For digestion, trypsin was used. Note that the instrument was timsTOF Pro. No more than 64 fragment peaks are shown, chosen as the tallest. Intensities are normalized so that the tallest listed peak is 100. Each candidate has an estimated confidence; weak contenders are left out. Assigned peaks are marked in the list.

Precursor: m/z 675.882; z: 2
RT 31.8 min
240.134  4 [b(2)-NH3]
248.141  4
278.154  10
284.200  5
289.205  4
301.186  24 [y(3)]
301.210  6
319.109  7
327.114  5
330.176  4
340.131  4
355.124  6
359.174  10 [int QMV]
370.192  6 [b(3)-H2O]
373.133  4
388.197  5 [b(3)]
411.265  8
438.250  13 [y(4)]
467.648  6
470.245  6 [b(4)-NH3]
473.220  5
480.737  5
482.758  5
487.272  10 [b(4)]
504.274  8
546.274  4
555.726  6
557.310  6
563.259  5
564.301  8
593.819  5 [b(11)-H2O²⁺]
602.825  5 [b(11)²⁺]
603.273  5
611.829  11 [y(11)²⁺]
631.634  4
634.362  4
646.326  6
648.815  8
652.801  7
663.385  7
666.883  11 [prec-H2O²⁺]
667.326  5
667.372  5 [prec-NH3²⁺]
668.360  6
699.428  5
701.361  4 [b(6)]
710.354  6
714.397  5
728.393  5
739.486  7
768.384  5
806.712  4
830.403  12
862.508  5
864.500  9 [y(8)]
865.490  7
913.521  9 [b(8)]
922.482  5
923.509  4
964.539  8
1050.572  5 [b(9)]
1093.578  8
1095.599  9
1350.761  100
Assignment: KQMVVDVLHPGK (0.99)
Modified residues: none
Cleavages seen: 7 of 11
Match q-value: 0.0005
Observed mass: 1349.749 Da
Order taken from the database: Q2-M3, V5-D6, V7-L8, P10-G11